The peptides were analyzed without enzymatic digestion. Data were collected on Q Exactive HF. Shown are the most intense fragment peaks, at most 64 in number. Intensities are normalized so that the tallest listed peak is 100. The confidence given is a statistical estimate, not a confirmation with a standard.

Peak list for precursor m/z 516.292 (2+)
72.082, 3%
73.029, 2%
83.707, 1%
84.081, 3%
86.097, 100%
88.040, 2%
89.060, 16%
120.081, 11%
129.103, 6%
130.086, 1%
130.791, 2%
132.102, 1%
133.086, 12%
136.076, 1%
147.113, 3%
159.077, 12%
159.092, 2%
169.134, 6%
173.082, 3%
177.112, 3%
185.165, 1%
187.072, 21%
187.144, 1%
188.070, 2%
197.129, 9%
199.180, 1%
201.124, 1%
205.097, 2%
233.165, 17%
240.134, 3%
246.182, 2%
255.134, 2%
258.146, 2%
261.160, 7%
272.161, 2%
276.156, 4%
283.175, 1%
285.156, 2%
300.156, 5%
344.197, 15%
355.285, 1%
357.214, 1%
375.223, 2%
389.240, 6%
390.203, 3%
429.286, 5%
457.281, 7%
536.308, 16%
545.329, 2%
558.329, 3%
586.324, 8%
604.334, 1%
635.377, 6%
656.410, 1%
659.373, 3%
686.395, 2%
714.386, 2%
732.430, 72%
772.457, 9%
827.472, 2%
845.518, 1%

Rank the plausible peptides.
1. DAIPVFLEK 99%

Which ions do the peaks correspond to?
  72.082 immonium V
  84.081 immonium K-NH3
  86.097 immonium L/I
  88.040 a1
  120.081 immonium F
  129.103 y1-H2O
  130.086 y1-NH3
  147.113 y1
  159.077 a2
  169.134 int PV-CO
  187.072 b2
  197.129 int PV
  233.165 int FL-CO
  258.146 y2-H2O
  261.160 int FL
  272.161 a3
  276.156 y2
  300.156 b3
  344.197 int PVF
  389.240 y3
  390.203 int FLE
  457.281 int IPVF
  536.308 y4
  586.324 int PVFLE
  635.377 y5
  732.430 y6
  845.518 y7

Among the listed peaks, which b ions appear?
b2 and b3.

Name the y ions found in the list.
y1, y2, y3, y4, y5, y6 and y7.